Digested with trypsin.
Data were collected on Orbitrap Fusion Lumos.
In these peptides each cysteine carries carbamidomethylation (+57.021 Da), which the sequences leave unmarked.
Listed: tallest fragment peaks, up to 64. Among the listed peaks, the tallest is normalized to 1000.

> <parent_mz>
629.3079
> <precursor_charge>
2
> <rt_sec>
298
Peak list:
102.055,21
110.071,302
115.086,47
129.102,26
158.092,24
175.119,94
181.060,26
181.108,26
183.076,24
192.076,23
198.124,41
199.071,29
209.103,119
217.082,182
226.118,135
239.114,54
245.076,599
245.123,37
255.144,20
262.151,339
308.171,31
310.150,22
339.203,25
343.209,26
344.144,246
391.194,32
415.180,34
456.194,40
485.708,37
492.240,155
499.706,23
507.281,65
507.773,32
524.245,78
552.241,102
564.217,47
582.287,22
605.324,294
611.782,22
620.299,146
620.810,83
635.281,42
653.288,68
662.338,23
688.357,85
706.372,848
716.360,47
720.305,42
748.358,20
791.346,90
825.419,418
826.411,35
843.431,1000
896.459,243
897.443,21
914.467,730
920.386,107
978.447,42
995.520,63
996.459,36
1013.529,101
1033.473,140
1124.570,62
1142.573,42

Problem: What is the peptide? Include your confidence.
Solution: DEVAHTLTESR
Conf.: 0.99
Alternative assignments: none in contention

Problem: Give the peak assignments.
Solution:
102.055 immonium E
110.071 immonium H
158.092 y1-NH3
175.119 y1
181.108 int(AH-CO)
209.103 int(AH)
217.082 a2
239.114 int(HT)
245.076 b2
245.123 y2-NH3
262.151 y2
308.171 int(VAH)
310.150 int(AHT)
344.144 b3
391.194 y3
415.180 b4
492.240 y4
524.245 a5
552.241 b5
605.324 y5
620.299 precursor-H2O²⁺
635.281 b6-H2O
653.288 b6
688.357 y6-H2O
706.372 y6
748.358 b7-H2O
825.419 y7-H2O
826.411 y7-NH3
843.431 y7
896.459 y8-H2O
897.443 y8-NH3
914.467 y8
978.447 b9-H2O
995.520 y9-H2O
996.459 b9
1013.529 y9
1124.570 y10-H2O
1142.573 y10

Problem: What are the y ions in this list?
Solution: y1, y2, y3, y4, y5, y6, y7, y8, y9 and y10.